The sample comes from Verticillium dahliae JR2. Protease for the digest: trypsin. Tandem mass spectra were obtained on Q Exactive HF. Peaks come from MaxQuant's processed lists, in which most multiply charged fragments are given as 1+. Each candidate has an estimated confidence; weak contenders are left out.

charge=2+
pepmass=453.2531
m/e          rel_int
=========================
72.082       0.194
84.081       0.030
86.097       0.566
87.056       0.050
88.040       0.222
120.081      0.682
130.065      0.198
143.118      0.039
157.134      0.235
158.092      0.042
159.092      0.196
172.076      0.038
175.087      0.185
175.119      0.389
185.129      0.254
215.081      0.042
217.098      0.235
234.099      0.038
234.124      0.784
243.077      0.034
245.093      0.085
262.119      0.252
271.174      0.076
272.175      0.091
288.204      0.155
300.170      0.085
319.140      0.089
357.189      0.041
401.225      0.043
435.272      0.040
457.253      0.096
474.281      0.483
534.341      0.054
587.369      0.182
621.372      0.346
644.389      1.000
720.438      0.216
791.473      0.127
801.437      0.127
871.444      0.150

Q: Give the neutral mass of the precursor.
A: 904.492 Da, i.e. (m/z − 1.00728) × 2.

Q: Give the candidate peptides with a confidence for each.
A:
1. NFGIWIR (confidence 0.99)

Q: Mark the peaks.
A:
imm L/I 86.097
a1 87.056
imm F 120.081
y1-NH3 158.092
imm W 159.092
y1 175.119
a2 234.124
b2-NH3 245.093
b2 262.119
y2-NH3 271.174
int(IW-CO) 272.175
y2 288.204
int(IW) 300.170
b3 319.140
y3-NH3 457.253
y3 474.281
y4 587.369
y5 644.389